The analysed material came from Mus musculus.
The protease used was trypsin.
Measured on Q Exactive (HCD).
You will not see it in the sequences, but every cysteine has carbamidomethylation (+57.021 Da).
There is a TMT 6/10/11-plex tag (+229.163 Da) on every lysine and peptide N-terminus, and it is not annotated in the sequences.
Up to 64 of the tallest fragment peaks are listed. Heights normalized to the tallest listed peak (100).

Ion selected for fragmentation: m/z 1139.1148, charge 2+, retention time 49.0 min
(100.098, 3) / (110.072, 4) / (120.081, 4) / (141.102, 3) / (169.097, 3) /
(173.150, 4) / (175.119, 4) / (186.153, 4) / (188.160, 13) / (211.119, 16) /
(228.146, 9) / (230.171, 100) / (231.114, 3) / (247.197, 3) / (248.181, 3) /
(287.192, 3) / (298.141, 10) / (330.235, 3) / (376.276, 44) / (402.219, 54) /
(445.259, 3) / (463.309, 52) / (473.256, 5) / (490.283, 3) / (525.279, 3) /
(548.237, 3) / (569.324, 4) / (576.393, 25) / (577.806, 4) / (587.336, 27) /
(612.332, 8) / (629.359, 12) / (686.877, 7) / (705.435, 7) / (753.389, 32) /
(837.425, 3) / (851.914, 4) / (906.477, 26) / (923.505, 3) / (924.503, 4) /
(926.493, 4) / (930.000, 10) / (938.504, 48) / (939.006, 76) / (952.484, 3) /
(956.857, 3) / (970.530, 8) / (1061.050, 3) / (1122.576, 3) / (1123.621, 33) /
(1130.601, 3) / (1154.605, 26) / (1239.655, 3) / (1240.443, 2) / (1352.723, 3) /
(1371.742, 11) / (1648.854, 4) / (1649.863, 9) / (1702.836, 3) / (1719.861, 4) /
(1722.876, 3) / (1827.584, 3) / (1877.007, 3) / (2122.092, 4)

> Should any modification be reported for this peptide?
Yes, this peptide carries dioxidation on W12.

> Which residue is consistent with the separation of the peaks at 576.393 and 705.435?
The difference is 129.042, which corresponds to glutamate (E), residue mass 129.043.

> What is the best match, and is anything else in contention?
GDARPAEIDSLW[+31.9898]EISK - 0.90

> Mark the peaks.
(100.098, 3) [none] / (110.072, 4) [none] / (120.081, 4) [none] / (141.102, 3) [internal PA-CO] / (169.097, 3) [internal PA] /
(173.150, 4) [none] / (175.119, 4) [none] / (186.153, 4) [none] / (188.160, 13) [none] / (211.119, 16) [none] /
(228.146, 9) [internal AR] / (230.171, 100) [whole tag] / (231.114, 3) [none] / (247.197, 3) [none] / (248.181, 3) [none] /
(287.192, 3) [b1] / (298.141, 10) [internal PAE] / (330.235, 3) [none] / (376.276, 44) [y1] / (402.219, 54) [b2] /
(445.259, 3) [a3] / (463.309, 52) [y2] / (473.256, 5) [b3] / (490.283, 3) [none] / (525.279, 3) [none] /
(548.237, 3) [internal SLW[+31.9898]E] / (569.324, 4) [none] / (576.393, 25) [y3] / (577.806, 4) [b9²⁺] / (587.336, 27) [none] /
(612.332, 8) [b4-NH3] / (629.359, 12) [b4] / (686.877, 7) [none] / (705.435, 7) [y4] / (753.389, 32) [none] /
(837.425, 3) [none] / (851.914, 4) [none] / (906.477, 26) [y5-NH3] / (923.505, 3) [y5] / (924.503, 4) [none] /
(926.493, 4) [b7] / (930.000, 10) [y14-NH3²⁺] / (938.504, 48) [y14²⁺] / (939.006, 76) [y14²⁺+i] / (952.484, 3) [none] /
(956.857, 3) [none] / (970.530, 8) [none] / (1061.050, 3) [none] / (1122.576, 3) [none] / (1123.621, 33) [y7] /
(1130.601, 3) [precursor-NH3²⁺] / (1154.605, 26) [b9] / (1239.655, 3) [none] / (1240.443, 2) [none] / (1352.723, 3) [none] /
(1371.742, 11) [none] / (1648.854, 4) [y12] / (1649.863, 9) [none] / (1702.836, 3) [none] / (1719.861, 4) [none] /
(1722.876, 3) [none] / (1827.584, 3) [none] / (1877.007, 3) [none] / (2122.092, 4) [none]

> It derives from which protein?
NADH dehydrogenase [ubiquinone] flavoprotein 1, mitochondrial (Ndufv1, Q91YT0), residues 402 to 417.

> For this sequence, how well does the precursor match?
We calculate m/z 1139.1100, so the error is +4.2 ppm.

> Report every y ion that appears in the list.
y1, y2, y3, y4, y5, y7, y12 and y14.